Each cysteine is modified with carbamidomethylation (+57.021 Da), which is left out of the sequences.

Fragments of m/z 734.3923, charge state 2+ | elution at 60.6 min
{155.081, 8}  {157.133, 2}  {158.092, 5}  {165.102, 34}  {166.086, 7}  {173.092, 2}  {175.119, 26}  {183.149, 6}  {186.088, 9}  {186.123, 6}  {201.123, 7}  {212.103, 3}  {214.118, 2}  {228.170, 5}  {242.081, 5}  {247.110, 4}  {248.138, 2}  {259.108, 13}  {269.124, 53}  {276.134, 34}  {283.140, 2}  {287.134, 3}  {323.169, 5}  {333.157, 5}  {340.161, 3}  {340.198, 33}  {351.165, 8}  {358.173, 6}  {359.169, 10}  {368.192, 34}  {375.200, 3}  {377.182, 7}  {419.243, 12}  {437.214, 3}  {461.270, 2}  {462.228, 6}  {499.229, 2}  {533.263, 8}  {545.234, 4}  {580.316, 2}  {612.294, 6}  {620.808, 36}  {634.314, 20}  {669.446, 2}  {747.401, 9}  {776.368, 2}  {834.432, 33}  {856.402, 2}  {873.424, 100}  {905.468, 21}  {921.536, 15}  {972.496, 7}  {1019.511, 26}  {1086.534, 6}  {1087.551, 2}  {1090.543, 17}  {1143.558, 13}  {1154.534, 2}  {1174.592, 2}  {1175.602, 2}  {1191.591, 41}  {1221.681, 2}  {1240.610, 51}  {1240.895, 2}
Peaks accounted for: 175.119: y1 +R, 419.243: y3 +ML, 776.368: y6 +NQD, 873.424: y7 +P, 437.214: y7 2+, 972.496: y8 +V, 1086.534: y9 +N, 1143.558: y10 +G, 1240.610: y11 +P, 620.808: y11 2+, 228.170: b2 +KV, 158.092: y1-NH3, 856.402: y7-NH3, 612.294: y11-NH3 2+, 269.124: internal PGN, 340.161: internal PNQ, 368.192: internal VPGN
Candidate peptides:
  KVPGNVPNQDMLR	99%
Mods: none
Calculated monoisotopic mass: 1466.7664 Da
Precursor mass error: +2.5 ppm
Bond coverage: 8 of 12
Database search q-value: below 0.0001
Organism: Ruegeria pomeroyi
Precursor neutral mass: 1466.770 Da
Probably co-isolated: FQTANASLTASAER (2+), giving 276.134: b2, 375.200: y3, 377.182: b3, 462.228: y4, 634.314: y6, 747.401: y7, 834.432: y8, 905.468: y9, 1019.511: y10, 1090.543: y11, 1191.591: y12

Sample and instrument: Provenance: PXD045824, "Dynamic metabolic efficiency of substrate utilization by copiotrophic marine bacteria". Species listed for the study: Alteromonas macleodii and Ruegeria pomeroyi DSS-3. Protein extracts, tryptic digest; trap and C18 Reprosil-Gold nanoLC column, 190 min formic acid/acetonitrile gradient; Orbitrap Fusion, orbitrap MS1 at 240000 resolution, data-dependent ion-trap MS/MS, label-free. Peptides were produced with trypsin as the protease. MS/MS acquired on Orbitrap Fusion.